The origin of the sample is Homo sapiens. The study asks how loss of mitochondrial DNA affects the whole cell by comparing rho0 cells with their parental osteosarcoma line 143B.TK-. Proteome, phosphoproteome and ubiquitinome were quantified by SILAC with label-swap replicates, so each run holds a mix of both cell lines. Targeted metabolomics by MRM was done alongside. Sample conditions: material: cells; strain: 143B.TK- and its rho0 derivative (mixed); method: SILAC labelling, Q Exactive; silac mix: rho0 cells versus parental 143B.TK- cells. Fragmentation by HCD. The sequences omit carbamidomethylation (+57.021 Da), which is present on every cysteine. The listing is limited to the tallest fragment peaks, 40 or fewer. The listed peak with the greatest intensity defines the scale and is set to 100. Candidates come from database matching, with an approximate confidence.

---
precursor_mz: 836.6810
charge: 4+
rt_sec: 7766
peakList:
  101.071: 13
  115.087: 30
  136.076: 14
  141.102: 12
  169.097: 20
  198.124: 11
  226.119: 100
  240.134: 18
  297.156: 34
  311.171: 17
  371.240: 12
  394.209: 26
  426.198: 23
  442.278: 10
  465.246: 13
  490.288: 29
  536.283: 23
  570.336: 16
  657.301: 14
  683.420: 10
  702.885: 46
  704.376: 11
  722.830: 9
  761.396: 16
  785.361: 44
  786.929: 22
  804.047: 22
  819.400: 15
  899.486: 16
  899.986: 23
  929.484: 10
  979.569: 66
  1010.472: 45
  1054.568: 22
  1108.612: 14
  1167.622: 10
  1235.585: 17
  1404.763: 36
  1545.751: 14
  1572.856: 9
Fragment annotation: 570.34 is y5, 979.57 is y9, 490.29 is y9++, 1108.61 is y10, 1404.76 is y13, 702.89 is y13++, 1572.86 is y15, 786.93 is y15++, 899.49 is y17++, 1054.57 is y21++, 657.30 is b7, 785.36 is b8, 1010.47 is b10, 1235.59 is b12, 1545.75 is b16, 141.10 is PA-CO internal, 169.10 is PA internal, 198.12 is QP-CO internal, 226.12 is QP internal, 240.13 is PAA internal, 297.16 is QPA internal, 311.17 is PAAA internal, 394.21 is PQPA internal, 426.20 is PAQE internal, 465.25 is PQPAA internal, 536.28 is PQPAAA internal, 101.07 is Imm-Q, 899.99 is y17++ M+1
Peptide candidates: {"PTMAAGQQPQPQPAAAPQPAPAQEPAIQAPVRQ as its M+1 isotope": 0.90}
Molecular formula: C145H232N44O45S
Cleavages seen: 10 of 32
Protein match: AP2-associated protein kinase 1 (AAK1, Q2M2I8)
Position in protein: 567-599
Taxon: Homo sapiens
Stretches of unproven order: P1-Q7, P9-Q10, P11-Q12, P13-A16, P17-Q18, P19-A20, P21-Q23, P25-Q28, A29-Q33